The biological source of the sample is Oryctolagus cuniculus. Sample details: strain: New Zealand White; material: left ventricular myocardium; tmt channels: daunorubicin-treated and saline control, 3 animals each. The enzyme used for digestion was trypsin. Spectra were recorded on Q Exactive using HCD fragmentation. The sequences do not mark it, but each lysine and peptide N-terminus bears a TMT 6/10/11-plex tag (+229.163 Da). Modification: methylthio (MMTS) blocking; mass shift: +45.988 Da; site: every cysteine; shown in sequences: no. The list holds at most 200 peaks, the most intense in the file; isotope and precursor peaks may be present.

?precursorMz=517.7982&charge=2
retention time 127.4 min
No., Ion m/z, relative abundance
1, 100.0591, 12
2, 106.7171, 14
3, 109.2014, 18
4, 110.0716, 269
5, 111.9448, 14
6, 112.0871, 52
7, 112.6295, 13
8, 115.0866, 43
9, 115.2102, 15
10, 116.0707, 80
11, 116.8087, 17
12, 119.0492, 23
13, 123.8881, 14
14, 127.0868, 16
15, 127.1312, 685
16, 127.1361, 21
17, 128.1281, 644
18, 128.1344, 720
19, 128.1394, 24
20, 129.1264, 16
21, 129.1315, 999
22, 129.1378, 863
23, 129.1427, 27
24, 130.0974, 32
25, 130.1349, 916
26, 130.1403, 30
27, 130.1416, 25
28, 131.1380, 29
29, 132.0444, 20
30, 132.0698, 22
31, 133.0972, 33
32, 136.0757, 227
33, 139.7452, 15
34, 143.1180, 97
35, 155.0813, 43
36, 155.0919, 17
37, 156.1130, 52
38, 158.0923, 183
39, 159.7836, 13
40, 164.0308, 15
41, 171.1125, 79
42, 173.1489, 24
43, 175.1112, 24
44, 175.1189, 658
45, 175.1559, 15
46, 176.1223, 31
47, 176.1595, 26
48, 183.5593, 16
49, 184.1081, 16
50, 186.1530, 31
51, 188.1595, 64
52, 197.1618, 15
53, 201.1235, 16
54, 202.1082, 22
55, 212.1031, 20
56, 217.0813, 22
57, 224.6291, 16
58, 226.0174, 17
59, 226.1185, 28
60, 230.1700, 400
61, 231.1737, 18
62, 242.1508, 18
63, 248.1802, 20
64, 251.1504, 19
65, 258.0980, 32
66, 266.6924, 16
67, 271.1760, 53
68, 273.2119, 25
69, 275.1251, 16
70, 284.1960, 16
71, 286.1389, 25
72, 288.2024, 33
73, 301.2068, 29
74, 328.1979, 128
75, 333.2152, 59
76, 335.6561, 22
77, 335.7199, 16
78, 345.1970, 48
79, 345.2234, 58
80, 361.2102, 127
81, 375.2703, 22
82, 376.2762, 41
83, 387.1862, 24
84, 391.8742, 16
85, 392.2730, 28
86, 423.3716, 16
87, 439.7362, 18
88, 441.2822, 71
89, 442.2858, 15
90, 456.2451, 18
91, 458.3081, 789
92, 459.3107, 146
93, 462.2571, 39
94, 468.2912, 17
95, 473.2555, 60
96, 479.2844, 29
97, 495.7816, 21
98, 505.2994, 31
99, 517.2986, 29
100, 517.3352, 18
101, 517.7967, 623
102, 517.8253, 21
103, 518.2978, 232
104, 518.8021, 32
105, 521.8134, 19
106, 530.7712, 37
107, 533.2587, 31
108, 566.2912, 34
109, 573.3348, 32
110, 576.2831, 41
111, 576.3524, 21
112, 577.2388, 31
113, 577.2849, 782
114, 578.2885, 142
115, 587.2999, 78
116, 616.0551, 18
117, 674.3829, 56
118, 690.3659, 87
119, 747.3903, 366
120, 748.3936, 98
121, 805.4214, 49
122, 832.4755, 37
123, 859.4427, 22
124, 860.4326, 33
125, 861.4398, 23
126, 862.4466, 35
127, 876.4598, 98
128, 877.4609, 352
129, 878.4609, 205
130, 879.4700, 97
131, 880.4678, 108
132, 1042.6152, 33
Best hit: MTDIGIR
Confidence: 0.99
PTMs: only the fixed ones
Chemical formula: C41[13C]4H80N11[15N]O13S
Calculated monoisotopic mass: 1033.5793 Da
Backbone bonds with an ion: 6 of 6
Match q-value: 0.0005
Taxon: Oryctolagus cuniculus
Fragment assignments: y1 (175.1189), y2 (288.2024), y3 (345.2234), y4 (458.3081), y5 (573.3348), y6 (674.3829), b1 (361.2102), b2 (462.2571), b3 (577.2849), b4 (690.3659), b5 (747.3903), y1-NH3 (158.0923), y2-NH3 (271.1760), y3-NH3 (328.1979), y4-NH3 (441.2822), a1 (333.2152), p^2 (517.7967), internal-IG-CO (143.1180), internal-IG (171.1125), internal-TD (217.0813), internal-IGI (284.1960), internal-DIG (286.1389), internal-TDIG (387.1862), imm(R-NH3) (112.0871), cleaved tag (230.1700), reporter ion (127.1312), reporter ion (127.1361), reporter ion (128.1281), reporter ion (128.1344), reporter ion (128.1394), reporter ion (129.1264), reporter ion (129.1315), reporter ion (129.1378), reporter ion (129.1427), reporter ion (130.1349), reporter ion (130.1403), reporter ion (130.1416), reporter ion (131.1380), y1+i (176.1223), cleaved tag+i (231.1737), y4-NH3+i (442.2858), y4+i (459.3107), p^2+i (518.2978), p^2+2i (518.8021), b3+i (578.2885), b5+i (748.3936)